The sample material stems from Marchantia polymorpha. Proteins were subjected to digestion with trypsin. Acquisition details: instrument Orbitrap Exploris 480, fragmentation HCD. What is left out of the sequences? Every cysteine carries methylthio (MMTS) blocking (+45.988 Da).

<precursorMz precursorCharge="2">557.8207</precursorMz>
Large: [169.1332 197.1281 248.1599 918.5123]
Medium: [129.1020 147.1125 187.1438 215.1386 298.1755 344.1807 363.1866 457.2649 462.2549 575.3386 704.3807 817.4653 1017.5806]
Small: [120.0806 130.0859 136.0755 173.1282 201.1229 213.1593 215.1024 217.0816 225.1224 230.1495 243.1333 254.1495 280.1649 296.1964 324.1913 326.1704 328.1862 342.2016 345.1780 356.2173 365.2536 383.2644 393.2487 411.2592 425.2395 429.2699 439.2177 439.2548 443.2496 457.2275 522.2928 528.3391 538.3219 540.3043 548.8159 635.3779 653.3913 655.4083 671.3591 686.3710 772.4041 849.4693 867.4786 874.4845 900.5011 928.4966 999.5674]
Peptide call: PVTIELVDTK
Reliability: 0.99
Next best: none
Mods: none
Formula: C50H87N11O17
Bond coverage: 9 of 9
Protein's organism: Marchantia polymorpha
Observed mass: 1113.627 Da
Order taken from the database: none
Fragment assignments: 129.10 [y1-H2O+], 130.09 [y1-NH3+], 147.11 [y1+], 169.13 [a2+], 173.13 [internal-VT-CO], 187.14 [internal-TI-CO], 197.13 [b2+], 201.12 [internal-VT], 213.16 [internal-LV], 215.10 [internal-VD], 215.14 [internal-TI], 217.08 [internal-DT], 225.12 [internal-IE-H2O], 230.15 [y2-H2O+], 243.13 [internal-IE], 248.16 [y2+], 280.16 [b3-H2O+], 298.18 [b3+], 324.19 [internal-ELV-H2O], 328.19 [internal-LVD], 342.20 [internal-ELV], 344.18 [y6-NH3++], 345.18 [y3-H2O+], 356.22 [internal-IEL], 363.19 [y3+], 383.26 [a4+], 393.25 [b4-H2O+], 411.26 [b4+], 443.25 [internal-VTIE], 457.23 [internal-ELVD], 457.26 [internal-TIEL], 462.25 [y4+], 522.29 [b5-H2O+], 540.30 [b5+], 548.82 [precursor-H2O++], 575.34 [y5+], 635.38 [b6-H2O+], 653.39 [b6+], 686.37 [y6-H2O+], 704.38 [y6+], 817.47 [y7+], 849.47 [b8-H2O+], 867.48 [b8+], 900.50 [y8-H2O+], 918.51 [y8+], 999.57 [y9-H2O+], 1017.58 [y9+]